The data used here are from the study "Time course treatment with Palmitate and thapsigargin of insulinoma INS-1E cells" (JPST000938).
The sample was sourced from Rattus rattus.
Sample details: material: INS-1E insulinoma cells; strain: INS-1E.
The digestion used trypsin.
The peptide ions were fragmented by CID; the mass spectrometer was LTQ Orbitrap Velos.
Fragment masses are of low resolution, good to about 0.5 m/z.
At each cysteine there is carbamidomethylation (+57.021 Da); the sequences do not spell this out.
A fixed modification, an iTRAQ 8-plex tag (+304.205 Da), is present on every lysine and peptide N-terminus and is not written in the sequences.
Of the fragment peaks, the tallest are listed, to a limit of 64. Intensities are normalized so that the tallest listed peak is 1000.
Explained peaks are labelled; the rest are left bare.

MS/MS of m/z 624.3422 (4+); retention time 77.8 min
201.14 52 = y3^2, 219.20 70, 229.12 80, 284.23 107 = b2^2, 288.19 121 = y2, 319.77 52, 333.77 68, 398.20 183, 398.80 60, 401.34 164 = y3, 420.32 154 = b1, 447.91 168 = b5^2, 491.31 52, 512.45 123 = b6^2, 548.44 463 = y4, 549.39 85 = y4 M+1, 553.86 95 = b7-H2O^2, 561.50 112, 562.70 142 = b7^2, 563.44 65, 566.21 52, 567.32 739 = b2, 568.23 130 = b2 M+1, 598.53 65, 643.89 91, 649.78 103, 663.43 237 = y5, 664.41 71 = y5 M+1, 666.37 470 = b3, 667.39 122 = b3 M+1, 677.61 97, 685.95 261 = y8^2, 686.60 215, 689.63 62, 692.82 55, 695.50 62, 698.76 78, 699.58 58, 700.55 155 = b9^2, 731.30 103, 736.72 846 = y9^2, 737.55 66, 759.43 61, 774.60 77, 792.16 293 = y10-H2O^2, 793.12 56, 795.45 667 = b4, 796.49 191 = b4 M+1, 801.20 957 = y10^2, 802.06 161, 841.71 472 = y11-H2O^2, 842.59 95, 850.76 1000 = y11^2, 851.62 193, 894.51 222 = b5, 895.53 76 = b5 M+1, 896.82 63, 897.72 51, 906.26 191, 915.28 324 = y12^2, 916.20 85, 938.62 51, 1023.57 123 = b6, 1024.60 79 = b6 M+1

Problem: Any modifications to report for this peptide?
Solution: Reportable modification: yes; oxidation on M2.

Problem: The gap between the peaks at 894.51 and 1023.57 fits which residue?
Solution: Peak-to-peak difference 129.06; matches glutamate (E), residue mass 129.04.

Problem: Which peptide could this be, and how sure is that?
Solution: DM[Oxidation]VEVETQFKDFLLR
Certainty: almost certain
Close rivals: none in contention

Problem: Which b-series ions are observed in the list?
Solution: b1, b2, b3, b4, b5, b6, b7 and b9.

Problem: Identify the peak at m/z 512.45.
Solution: The m/z 512.45 peak is b6^2, meaning the first 6 residues (DMVEVE), charge 2+.

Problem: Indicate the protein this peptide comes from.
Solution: Endoplasmic reticulum aminopeptidase 1 (Erap1, Q9JJ22, Rattus norvegicus), residues 680 to 694.

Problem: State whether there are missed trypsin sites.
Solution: The number of missed sites is 1: after K10.